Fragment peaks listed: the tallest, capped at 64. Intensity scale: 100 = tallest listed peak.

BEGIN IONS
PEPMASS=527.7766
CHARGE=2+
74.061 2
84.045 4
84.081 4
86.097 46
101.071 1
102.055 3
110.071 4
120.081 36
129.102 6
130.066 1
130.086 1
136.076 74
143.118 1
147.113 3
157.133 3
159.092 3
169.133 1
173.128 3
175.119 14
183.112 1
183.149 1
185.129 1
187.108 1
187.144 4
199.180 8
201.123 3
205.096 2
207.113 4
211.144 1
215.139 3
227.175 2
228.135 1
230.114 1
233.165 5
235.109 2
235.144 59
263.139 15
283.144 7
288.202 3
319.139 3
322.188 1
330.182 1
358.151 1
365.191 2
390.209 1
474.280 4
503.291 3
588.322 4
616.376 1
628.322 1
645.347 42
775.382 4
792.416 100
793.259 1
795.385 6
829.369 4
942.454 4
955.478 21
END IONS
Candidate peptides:
* VYFGNWLR | 99%
Mods: none | Bonds covered: 7 of 7 | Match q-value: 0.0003 | Source protein: Uncharacterized protein (SMACR_02856, A0A8S8ZPR3) | Protein positions: 73-80 | Stretches of unproven order: none
Identified fragments: imm L/I = 86.097, imm F = 120.081, imm Y = 136.076, imm W = 159.092, y(1) = 175.119, int FG = 205.096, a(2) = 235.144, b(2) = 263.139, y(2) = 288.202, int FGN = 319.139, int GNW = 358.151, y(3) = 474.280, y(4) = 588.322, y(5)-NH3 = 628.322, y(5) = 645.347, y(6)-NH3 = 775.382, y(6) = 792.416, y(7) = 955.478

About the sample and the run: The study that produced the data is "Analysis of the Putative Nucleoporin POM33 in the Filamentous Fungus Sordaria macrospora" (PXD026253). The sample under study is from Sordaria macrospora. Protein cleavage by trypsin. Spectra were acquired on Q Exactive HF. Processing: isotope clusters collapsed and converted to charge 1; other peaks left as measured.